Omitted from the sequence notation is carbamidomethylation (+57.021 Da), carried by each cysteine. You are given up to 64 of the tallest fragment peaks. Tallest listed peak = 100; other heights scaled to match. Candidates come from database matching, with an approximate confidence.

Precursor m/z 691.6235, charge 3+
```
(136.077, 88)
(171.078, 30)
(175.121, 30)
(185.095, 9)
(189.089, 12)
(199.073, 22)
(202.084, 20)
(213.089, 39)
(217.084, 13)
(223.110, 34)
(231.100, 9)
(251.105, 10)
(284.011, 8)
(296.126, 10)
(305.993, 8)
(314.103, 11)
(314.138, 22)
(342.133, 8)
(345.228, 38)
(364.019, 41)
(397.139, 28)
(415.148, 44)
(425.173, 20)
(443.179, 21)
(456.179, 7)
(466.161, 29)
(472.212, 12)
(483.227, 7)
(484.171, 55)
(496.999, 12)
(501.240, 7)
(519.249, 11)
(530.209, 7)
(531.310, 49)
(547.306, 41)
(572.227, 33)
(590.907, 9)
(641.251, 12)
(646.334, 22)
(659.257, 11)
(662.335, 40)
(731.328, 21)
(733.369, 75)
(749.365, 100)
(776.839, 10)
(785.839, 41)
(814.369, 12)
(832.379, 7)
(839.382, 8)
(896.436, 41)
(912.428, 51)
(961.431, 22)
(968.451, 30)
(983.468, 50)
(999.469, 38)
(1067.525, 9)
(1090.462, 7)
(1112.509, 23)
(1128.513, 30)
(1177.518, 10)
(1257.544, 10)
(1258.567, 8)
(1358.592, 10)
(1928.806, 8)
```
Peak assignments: 175.121 y_1; 345.228 y_3; 531.310 y_4; 646.334 y_5; 733.369 y_6; 896.436 y_7; 983.468 y_8; 1112.509 y_9; 199.073 b_2-NH3; 314.103 b_3-NH3; 415.148 b_4-NH3; 296.126 internal-PDT-H2O; 314.138 internal-PDT; 443.179 internal-PDTE; 572.227 internal-PDTEE; 659.257 internal-PDTEES; 136.077 Imm-Y
What it could be:
1. QSDTSPDTEESYSDWGLR (fairly high)
Modifications: none | Monoisotopic mass: 2071.8607 Da | Mass error: -5.8 ppm | Explained intensity: 38% | Bond coverage: 8 of 17 | Order not fixed by the main ion series: Q1-E9, G16-L17

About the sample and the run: The sample was taken from Homo sapiens. Frag. method: HCD.